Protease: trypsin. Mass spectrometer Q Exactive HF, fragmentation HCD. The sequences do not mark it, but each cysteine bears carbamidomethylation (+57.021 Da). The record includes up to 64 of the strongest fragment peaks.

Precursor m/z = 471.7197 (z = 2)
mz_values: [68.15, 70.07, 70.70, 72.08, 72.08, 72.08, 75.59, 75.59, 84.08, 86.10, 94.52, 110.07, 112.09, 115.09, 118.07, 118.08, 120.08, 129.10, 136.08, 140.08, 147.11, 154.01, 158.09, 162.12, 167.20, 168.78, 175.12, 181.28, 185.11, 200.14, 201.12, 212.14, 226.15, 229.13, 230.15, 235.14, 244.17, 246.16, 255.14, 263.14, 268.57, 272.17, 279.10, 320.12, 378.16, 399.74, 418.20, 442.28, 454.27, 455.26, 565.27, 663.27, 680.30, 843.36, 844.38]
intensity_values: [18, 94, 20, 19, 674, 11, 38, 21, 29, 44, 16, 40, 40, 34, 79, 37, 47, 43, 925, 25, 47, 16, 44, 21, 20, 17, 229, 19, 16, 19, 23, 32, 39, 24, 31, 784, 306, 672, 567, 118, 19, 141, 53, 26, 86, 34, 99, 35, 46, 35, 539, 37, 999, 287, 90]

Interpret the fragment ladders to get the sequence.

For precursor m/z 471.7197 and charge 2+: neutral mass 941.425 Da.

We read the y series from the C-terminus, starting from water plus a proton (19.018):
y1 175.12: +156.10 = R
y2 246.16: +71.04 = A
y4 418.20: +172.04 = a gap that may be D + G (this step gives no order)
y5 565.27: +147.07 = F
y6 680.30: +115.03 = D
y7 843.36: +163.06 = Y
Delta (MH+ - last y): 99.07 = V

b series | from N-terminus | start H+ (1.007):
b2 263.14: +262.13 = a gap that may be V + Y (this step gives no order)
b3 378.16: +115.02 = D

Partial sequence: VYDF[172.04 Da]AR.

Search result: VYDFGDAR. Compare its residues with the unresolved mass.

GD accounts for the 172.04 gap (calc. 172.048).
Calculated mass 941.424 Da; observed 941.425 Da.

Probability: 0.99
Annotated peaks: imm. V 72.08, imm. R-NH3 112.09, imm. F 120.08, imm. Y 136.08, y1-NH3 158.09, y1 175.12, y2-NH3 229.13, a2 235.14, y2 246.16, b2 263.14, int. YD 279.10, int. DFG 320.12, b3 378.16, y4 418.20, y5 565.27, y6-NH3 663.27, y6 680.30, y7 843.36